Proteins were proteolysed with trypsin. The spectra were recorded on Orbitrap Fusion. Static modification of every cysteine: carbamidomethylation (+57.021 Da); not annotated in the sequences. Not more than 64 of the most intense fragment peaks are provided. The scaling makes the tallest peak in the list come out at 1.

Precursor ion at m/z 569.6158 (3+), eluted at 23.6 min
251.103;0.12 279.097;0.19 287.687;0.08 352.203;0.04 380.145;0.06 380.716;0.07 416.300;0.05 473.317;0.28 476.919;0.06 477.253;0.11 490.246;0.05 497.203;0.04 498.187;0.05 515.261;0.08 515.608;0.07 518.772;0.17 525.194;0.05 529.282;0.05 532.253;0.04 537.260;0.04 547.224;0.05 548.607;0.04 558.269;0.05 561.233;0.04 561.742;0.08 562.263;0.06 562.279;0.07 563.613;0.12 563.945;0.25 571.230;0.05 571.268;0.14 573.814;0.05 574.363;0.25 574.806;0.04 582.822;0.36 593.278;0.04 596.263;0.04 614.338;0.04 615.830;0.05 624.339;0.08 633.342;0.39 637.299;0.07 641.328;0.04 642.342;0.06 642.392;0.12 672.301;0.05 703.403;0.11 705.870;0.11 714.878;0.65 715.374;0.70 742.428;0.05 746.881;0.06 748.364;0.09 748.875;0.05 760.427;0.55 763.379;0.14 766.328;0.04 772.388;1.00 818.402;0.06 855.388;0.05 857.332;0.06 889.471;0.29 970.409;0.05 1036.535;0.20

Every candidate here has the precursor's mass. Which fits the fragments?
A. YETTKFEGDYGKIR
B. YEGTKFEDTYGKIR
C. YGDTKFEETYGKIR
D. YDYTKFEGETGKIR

Answer D: YDYTKFEGETGKIR. Looking at matched b and y ions, we get 3 for A, 5 for B, 4 for C and 16 for D.

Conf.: 0.99
Labelled peaks:
mz,ion
251.103,a2
279.097,b2
287.687,y5++
352.203,y6++
380.145,internal DYT
380.716,y7++
416.300,y3
473.317,y4
476.919,y12+++
515.261,y13+++
518.772,y9++
525.194,b4-H2O
563.613,prec-H2O+++
563.945,prec-NH3+++
573.814,y10-H2O++
574.363,y5
582.822,y10++
624.339,y11-H2O++
633.342,y11++
703.403,y6
705.870,y12-H2O++
714.878,y12++
715.374,y12++ iso1
742.428,y7-H2O
760.427,y7
763.379,y13-H2O++
772.388,y13++
889.471,y8
1036.535,y9